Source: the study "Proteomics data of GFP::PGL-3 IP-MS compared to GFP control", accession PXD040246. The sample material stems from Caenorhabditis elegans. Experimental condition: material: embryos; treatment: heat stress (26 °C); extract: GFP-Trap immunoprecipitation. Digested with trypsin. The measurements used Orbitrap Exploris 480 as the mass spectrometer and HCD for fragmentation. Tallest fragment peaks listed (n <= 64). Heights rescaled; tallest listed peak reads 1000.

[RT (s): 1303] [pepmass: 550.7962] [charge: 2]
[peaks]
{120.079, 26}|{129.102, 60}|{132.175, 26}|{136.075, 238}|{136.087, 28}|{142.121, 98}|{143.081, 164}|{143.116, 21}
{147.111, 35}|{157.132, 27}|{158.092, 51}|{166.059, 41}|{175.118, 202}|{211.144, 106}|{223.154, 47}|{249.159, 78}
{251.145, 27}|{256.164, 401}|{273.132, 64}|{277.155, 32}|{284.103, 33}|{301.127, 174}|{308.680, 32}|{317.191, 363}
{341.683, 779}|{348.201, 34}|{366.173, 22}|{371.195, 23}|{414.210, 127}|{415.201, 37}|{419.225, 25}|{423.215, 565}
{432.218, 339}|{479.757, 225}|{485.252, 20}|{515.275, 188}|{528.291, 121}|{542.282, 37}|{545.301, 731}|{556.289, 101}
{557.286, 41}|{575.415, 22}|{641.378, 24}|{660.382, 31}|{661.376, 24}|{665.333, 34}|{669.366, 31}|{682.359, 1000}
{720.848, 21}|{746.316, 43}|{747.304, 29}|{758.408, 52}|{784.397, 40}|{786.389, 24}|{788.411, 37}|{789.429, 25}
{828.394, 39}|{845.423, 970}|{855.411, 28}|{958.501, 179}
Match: AAIYHIDAAR, probability 99%
Error: +0.4 ppm; Explained intensity: 87%; Bond coverage: 8 of 9; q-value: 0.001; From protein: mRNA-decapping enzyme 1 (dcap-1, Q9N363); Residues: 37-46; Species: Caenorhabditis elegans; Observed mass: 1099.578 Da; Termini: one end was not made by the enzyme; Order not shown by the fragments: none
Fragment annotation: 136.08 Imm-Y, 143.08 b2, 158.09 y1-NH3, 175.12 y1, 249.16 internal IY-CO, 256.16 b3, 273.13 internal YH-CO, 277.16 internal IY, 301.13 internal YH, 317.19 y3, 341.68 y6^2, 366.17 internal HID, 414.21 y4-H2O, 419.23 b4, 423.22 y7^2, 432.22 y4, 479.76 y8^2, 515.28 y9^2, 528.29 a5, 542.28 prec-NH3^2, 545.30 y5, 556.29 b5, 641.38 a6, 665.33 y6-NH3, 669.37 b6, 682.36 y6, 784.40 b7, 828.39 y7-NH3, 845.42 y7, 958.50 y8